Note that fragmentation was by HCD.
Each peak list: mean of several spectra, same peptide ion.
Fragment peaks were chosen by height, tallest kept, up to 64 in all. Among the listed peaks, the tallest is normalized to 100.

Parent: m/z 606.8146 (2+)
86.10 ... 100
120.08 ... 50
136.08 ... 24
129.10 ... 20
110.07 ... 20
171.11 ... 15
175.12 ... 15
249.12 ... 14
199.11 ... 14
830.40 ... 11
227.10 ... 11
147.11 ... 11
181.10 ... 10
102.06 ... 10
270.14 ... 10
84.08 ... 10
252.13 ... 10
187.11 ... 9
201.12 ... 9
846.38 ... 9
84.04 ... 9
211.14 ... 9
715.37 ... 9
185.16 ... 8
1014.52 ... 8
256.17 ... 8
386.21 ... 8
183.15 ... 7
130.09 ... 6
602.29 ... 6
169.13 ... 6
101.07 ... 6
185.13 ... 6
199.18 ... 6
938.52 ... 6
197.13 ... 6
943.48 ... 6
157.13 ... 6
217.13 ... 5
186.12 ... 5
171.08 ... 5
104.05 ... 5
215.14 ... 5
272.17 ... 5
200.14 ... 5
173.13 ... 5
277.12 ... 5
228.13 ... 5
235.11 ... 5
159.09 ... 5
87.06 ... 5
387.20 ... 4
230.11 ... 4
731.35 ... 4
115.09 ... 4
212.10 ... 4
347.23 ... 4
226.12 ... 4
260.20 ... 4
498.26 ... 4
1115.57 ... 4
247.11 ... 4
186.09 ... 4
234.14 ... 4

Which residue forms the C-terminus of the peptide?
Arginine (R)

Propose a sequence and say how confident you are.
PTALDITDNPR
Estimated probability: 99%

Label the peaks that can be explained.
86.10,imm(L/I)
87.06,imm(N)
171.11,a2
175.12,y1
181.10,b2-H2O
199.11,b2
252.13,b3-H2O
270.14,b3
272.17,y2
386.21,y3
498.26,b5
602.29,y5
715.37,y6
830.40,y7
943.48,y8
1014.52,y9
1115.57,y10

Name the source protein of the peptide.
Lipoprotein 28 (nlpA, P04846), residues 166 to 176.